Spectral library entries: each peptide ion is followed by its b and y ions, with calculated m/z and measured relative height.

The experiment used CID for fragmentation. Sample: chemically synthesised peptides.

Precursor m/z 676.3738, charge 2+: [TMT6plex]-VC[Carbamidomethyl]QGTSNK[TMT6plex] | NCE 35
329.239   36% "b(1)"
376.276   29% "y(1)"
489.269   29% "b(2)"
490.319   21% "y(2)"
577.351   29% "y(3)"
617.328   43% "b(3)"
735.420   57% "y(5)"
775.397   14% "b(5)"
862.429   14% "b(6)"
863.478   36% "y(6)"
976.472   29% "b(7)"
1023.509   100% "y(7)"

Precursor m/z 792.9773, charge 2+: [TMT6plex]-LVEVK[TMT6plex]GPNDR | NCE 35
290.146   2% "y(2)"
343.254   22% "b(1)"
442.323   18% "b(2)"
458.264   1% "y(6)^2"
501.242   8% "y(4)"
507.798   10% "y(7)^2"
514.349   7% "b(5)^2"
542.860   6% "b(6)^2"
558.263   30% "y(5)"
571.365   42% "b(3)"
572.320   10% "y(8)^2"
591.387   3% "b(7)^2"
621.854   11% "y(9)^2"
648.408   9% "b(8)^2"
670.434   17% "b(4)"
705.922   100% "b(9)^2"
915.521   19% "y(6)"
1014.589   30% "y(7)"
1027.692   27% "b(5)"
1084.713   10% "b(6)"
1143.632   23% "y(8)"
1181.766   4% "b(7)"
1242.700   26% "y(9)"
1295.809   4% "b(8)"
1410.836   82% "b(9)"

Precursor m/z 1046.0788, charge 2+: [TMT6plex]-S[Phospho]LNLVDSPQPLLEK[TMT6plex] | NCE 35
376.276   7% "y(1)"
397.169   1% "b(1)"
505.318   6% "y(2)"
618.402   4% "y(3)"
624.296   3% "b(3)"
737.380   7% "b(4)"
828.539   27% "y(5)"
836.448   14% "b(5)"
951.475   56% "b(6)"
956.598   3% "y(6)"
1053.651   14% "y(7)"
1140.683   100% "y(8)"
1255.710   24% "y(9)"
1263.618   7% "b(9)"
1354.778   12% "y(10)"
1467.862   4% "y(11)"
1473.755   2% "b(11)"
1581.905   3% "y(12)"
1586.839   2% "b(12)"
1694.989   4% "y(13)"
1715.882   3% "b(13)"

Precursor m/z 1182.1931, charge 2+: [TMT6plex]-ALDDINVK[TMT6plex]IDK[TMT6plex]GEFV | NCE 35
414.291   5% "b(2)"
518.797   2% "y(7)^2"
529.318   41% "b(3)"
644.345   51% "b(4)"
697.426   3% "y(8)^2"
720.945   6% "b(9)^2"
757.429   4% "b(5)"
778.458   56% "b(10)^2"
803.982   22% "y(10)^2"
808.477   100% "y(5)"
860.524   51% "y(11)^2"
871.472   17% "b(6)"
918.038   88% "y(12)^2"
923.504   38% "y(6)"
957.087   36% "b(11)^2"
970.541   21% "b(7)"
975.551   12% "y(13)^2"
985.598   22% "b(12)^2"
1032.093   6% "y(14)^2"
1036.588   56% "y(7)"
1050.119   71% "b(13)^2"
1123.654   74% "b(14)^2"
1327.799   23% "b(8)"
1393.846   29% "y(8)"
1440.883   11% "b(9)"
1492.914   6% "y(9)"
1555.910   98% "b(10)"
1606.957   20% "y(10)"
1720.041   30% "y(11)"
1835.068   20% "y(12)"
1950.095   4% "y(13)"

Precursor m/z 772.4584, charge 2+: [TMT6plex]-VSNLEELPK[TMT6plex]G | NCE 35
329.239   15% "b(1)"
416.271   7% "b(2)"
433.297   4% "y(2)"
530.350   100% "y(3)"
608.343   3% "y(9)^2"
643.434   52% "y(4)"
734.942   27% "b(9)^2"
901.519   62% "y(6)"
1014.567   57% "b(7)"
1111.620   2% "b(8)"
1128.646   7% "y(8)"
1215.678   26% "y(9)"

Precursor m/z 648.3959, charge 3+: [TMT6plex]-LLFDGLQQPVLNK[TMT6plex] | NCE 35
245.663   7% "y(2)^2"
343.254   25% "b(1)"
376.276   50% "y(1)"
400.266   98% "y(5)^2"
456.338   18% "b(2)"
464.295   27% "y(6)^2"
490.319   80% "y(2)"
528.324   9% "y(7)^2"
603.407   64% "b(3)"
613.377   11% "y(9)^2"
670.890   77% "y(10)^2"
702.471   9% "y(4)"
718.434   7% "b(4)"
744.425   7% "y(11)^2"
775.455   25% "b(5)"
799.524   100% "y(5)"
800.967   64% "y(12)^2"
888.539   36% "b(6)"
927.582   9% "y(6)"
1016.598   25% "b(7)"
1144.656   48% "b(8)"